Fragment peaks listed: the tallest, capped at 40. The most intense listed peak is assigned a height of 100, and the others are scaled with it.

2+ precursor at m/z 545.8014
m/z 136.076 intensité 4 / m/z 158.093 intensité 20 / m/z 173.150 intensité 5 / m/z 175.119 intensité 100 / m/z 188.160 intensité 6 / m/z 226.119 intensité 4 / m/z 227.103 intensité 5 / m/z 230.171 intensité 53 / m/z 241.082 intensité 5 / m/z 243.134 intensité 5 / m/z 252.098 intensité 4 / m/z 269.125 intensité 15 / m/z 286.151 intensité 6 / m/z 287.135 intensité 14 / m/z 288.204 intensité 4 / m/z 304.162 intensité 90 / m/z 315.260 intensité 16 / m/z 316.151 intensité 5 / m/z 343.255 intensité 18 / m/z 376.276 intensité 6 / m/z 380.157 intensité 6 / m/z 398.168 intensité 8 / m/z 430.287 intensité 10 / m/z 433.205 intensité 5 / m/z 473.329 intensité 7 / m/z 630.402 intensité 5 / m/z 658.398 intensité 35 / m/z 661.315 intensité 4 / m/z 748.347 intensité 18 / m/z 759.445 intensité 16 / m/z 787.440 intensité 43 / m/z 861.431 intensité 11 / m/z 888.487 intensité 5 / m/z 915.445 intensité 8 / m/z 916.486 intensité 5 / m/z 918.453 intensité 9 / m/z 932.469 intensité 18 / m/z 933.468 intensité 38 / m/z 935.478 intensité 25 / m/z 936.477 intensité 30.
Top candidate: [TMT6plex]-LSDLEER
Chance of being right: 30%
Also possible: [TMT6plex]-ISDLEER, 30%; [TMT6plex]-LSDIEER, 30%
The sequence fits with Ile and with Leu.
Precursor neutral mass: 1089.588 Da
Explained peaks (first sequence):
m/z 136.076 intensité 4 unassigned / m/z 158.093 intensité 20 y1-17 / m/z 173.150 intensité 5 unassigned / m/z 175.119 intensité 100 y1 / m/z 188.160 intensité 6 unassigned / m/z 226.119 intensité 4 unassigned / m/z 227.103 intensité 5 unassigned / m/z 230.171 intensité 53 intact tag / m/z 241.082 intensité 5 unassigned / m/z 243.134 intensité 5 internal LE / m/z 252.098 intensité 4 unassigned / m/z 269.125 intensité 15 unassigned / m/z 286.151 intensité 6 y2-18 / m/z 287.135 intensité 14 y2-17 / m/z 288.204 intensité 4 unassigned / m/z 304.162 intensité 90 y2 / m/z 315.260 intensité 16 a1 / m/z 316.151 intensité 5 internal SDL / m/z 343.255 intensité 18 b1 / m/z 376.276 intensité 6 unassigned / m/z 380.157 intensité 6 unassigned / m/z 398.168 intensité 8 unassigned / m/z 430.287 intensité 10 b2 / m/z 433.205 intensité 5 y3 / m/z 473.329 intensité 7 unassigned / m/z 630.402 intensité 5 a4 / m/z 658.398 intensité 35 b4 / m/z 661.315 intensité 4 y5 / m/z 748.347 intensité 18 y6 / m/z 759.445 intensité 16 a5 / m/z 787.440 intensité 43 b5 / m/z 861.431 intensité 11 unassigned / m/z 888.487 intensité 5 a6 / m/z 915.445 intensité 8 unassigned / m/z 916.486 intensité 5 b6 / m/z 918.453 intensité 9 unassigned / m/z 932.469 intensité 18 unassigned / m/z 933.468 intensité 38 unassigned / m/z 935.478 intensité 25 unassigned / m/z 936.477 intensité 30 unassigned.

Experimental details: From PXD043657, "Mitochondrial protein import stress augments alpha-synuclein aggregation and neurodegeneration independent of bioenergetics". This one is from Mus musculus. The protease here was trypsin. Data were collected on Orbitrap Fusion Lumos.